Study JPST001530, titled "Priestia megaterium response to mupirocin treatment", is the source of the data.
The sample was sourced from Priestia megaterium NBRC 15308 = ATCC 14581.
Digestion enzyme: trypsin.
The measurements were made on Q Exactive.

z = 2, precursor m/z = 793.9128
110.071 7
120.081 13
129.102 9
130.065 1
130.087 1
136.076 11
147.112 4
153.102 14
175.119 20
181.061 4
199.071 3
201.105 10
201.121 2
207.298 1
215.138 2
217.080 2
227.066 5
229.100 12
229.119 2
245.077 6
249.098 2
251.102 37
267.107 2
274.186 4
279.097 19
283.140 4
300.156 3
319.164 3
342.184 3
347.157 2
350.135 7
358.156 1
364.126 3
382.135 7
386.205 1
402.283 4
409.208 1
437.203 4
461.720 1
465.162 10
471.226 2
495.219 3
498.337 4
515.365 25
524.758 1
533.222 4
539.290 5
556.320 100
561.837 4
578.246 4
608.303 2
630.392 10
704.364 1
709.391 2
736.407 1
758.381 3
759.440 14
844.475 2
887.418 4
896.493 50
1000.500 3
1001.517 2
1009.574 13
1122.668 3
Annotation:
y7+	896.49
a2+	251.10
y4+	515.37
y1+	175.12
b2+	279.10
y6+	759.44
y8+	1009.57
Imm-Y	136.08
b4+	465.16
y5+	630.39
Imm-H	110.07
b3+	350.14
internal HED	382.14
y4-NH3+	498.34
y2+	274.19
y3+	402.28
b5+	578.25
y9++	561.84
internal ADL	300.16
y9+	1122.67
internal LHED	495.22
internal HED-H2O	364.13
internal HE	267.11
internal DL	229.12
internal DL-CO	201.12
internal HE-H2O	249.10
y12++	736.41
Candidates, best first: {"DYADLLHEDLKVR": "very strong"}
Elemental formula: C70H111N19O23
Monoisotopic mass: 1585.8100 Da
Precursor error: +0.6 ppm
Share of listed intensity explained: 53%
Backbone bonds with an ion: 12 of 12
From protein: Small ribosomal subunit protein uS3 (rpsC, A0A0B6AS60)
Residues: 27-39
Protein's organism: Priestia megaterium
Precursor neutral mass: 1585.811 Da
Stretches of unproven order: none
Likely interfering peptide: EDLPMLESDPGQVR (2+), giving b2+ 245.08, y5+ 556.32, y7+ 758.38, y8+ 887.42, y9+ 1000.50